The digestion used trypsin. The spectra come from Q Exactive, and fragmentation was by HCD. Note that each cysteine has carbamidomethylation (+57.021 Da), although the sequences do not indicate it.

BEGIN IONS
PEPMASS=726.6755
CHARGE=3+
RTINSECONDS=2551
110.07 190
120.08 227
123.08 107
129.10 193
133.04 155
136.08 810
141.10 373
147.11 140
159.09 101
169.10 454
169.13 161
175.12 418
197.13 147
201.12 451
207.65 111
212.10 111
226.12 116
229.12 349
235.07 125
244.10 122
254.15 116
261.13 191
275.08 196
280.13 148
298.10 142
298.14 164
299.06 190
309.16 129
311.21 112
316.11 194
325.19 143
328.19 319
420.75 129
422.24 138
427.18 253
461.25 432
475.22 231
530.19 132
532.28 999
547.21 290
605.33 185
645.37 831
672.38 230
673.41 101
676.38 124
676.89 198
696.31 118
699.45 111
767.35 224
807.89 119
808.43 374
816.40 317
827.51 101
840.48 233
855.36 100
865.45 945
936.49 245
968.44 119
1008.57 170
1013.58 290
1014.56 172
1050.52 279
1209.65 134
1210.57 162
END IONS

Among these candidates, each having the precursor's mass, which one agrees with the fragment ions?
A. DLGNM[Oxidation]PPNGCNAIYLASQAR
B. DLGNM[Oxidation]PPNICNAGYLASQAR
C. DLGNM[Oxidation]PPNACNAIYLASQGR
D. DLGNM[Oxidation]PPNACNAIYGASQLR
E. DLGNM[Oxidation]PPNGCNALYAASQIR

Selected: B, DLGNM[Oxidation]PPNICNAGYLASQAR.

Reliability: 0.99
Interpreted peaks: 175.12 is y1, 461.25 is y4, 532.28 is y5, 645.37 is y6, 808.43 is y7, 865.45 is y8, 936.49 is y9, 1050.52 is y10, 1210.57 is y11, 816.40 is y15++, 229.12 is b2, 547.21 is b5, 855.36 is b8, 968.44 is b9, 807.89 is y15-NH3++, 530.19 is b5-NH3, 201.12 is a2, 212.10 is internal-PN, 275.08 is internal-CN, 309.16 is internal-PPN, 325.19 is internal-PNI, 422.24 is internal-PPNI, 696.31 is internal-PPNICN, 133.04 is immonium C(cam), 136.08 is immonium Y